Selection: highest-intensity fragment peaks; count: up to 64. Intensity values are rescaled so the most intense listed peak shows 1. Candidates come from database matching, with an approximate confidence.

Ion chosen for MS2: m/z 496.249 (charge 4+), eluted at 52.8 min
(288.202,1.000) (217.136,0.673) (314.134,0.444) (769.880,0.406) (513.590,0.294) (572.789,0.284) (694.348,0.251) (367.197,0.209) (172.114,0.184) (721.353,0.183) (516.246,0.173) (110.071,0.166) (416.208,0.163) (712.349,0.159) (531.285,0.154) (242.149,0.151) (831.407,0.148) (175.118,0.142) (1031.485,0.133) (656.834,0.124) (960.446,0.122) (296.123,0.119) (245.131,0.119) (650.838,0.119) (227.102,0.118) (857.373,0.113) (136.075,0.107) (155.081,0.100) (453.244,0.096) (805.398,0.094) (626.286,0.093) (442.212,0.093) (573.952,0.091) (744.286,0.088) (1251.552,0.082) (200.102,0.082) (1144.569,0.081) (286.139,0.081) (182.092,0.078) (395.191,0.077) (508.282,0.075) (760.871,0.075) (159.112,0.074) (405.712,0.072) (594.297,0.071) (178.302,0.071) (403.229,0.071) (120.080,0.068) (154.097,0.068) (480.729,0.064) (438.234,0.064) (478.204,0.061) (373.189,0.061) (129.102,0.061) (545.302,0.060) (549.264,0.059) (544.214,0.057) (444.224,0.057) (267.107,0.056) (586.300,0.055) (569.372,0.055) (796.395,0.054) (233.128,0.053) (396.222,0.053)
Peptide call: MLQAPES[Dehydrated]VLAEHYQDLR 85% or another sequence or form 15%
Mods: dehydration on S7
Molecular formula: C87H136N24O27S
Monoisotopic mass: 1980.9727 Da
Explained intensity: 68%
Bond coverage: 14 of 16
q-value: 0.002
Source protein: Nucleoside diphosphate kinase, mitochondrial (NME4, O00746)
Location: 73-89
Order not fixed by the main ion series: M1-L2, S7-V8
Peaks accounted for:
| m/z | ion |
|---|---|
| 288.202 | y2+ |
| 217.136 | a2+ |
| 769.880 | y13++ |
| 513.590 | y13+++ |
| 572.789 | y9++ |
| 694.348 | y5+ |
| 721.353 | y12++ |
| 516.246 | y8++ |
| 110.071 | Imm-H |
| 416.208 | y6++ |
| 712.349 | y12-H2O++ |
| 531.285 | y4+ |
| 242.149 | internal LQ |
| 831.407 | y6+ |
| 175.118 | y1+ |
| 1031.485 | y8+ |
| 656.834 | y11++ |
| 960.446 | y7+ |
| 296.123 | internal PES[Dehydrated] |
| 245.131 | b2+ |
| 227.102 | internal PE |
| 136.075 | Imm-Y |
| 805.398 | y14++ |
| 200.102 | internal QA |
| 1144.569 | y9+ |
| 395.191 | internal PES[Dehydrated]V |
| 760.871 | y13-H2O++ |
| 403.229 | y3+ |
| 480.729 | y7++ |
| 373.189 | b3+ |
| 544.214 | internal HYQD |
| 444.224 | b4+ |
| 267.107 | internal EH |
| 796.395 | y14-H2O++ |

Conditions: Sample from Homo sapiens. Sample details: strain: HEK293T; material: cells; treatment: bait: NME4. Cleavage enzyme: trypsin. These are HCD spectra acquired on Q Exactive HF.